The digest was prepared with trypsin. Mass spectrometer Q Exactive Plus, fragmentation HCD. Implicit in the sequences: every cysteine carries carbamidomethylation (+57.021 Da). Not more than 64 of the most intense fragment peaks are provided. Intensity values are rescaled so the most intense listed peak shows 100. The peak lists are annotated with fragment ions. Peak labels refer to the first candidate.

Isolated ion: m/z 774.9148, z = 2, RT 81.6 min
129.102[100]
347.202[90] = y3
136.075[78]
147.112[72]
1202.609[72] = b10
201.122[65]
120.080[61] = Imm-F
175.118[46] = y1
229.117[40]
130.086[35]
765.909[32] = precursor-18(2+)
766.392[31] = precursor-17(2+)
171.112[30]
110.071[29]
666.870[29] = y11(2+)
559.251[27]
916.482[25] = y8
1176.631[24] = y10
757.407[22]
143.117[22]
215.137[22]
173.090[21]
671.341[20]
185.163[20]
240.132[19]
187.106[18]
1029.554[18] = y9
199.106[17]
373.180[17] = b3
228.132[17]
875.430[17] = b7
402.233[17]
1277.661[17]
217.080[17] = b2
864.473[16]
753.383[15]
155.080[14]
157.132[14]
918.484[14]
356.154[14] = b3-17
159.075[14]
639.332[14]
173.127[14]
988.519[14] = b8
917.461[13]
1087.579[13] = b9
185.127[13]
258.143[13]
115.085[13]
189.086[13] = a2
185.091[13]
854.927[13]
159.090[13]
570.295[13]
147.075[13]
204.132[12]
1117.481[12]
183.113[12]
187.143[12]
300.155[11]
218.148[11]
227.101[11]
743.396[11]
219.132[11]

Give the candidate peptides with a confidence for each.
SERFINQLVDATR
Certainty: 90%

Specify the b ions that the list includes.
b2, b3, b7, b8, b9 and b10.

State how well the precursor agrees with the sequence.
Compared with the calculated m/z (774.9101), the error amounts to +6.1 ppm.

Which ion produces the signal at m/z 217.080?
The peak at m/z 217.080 belongs to b2, i.e. the first 2 residues (SE), charge 1+.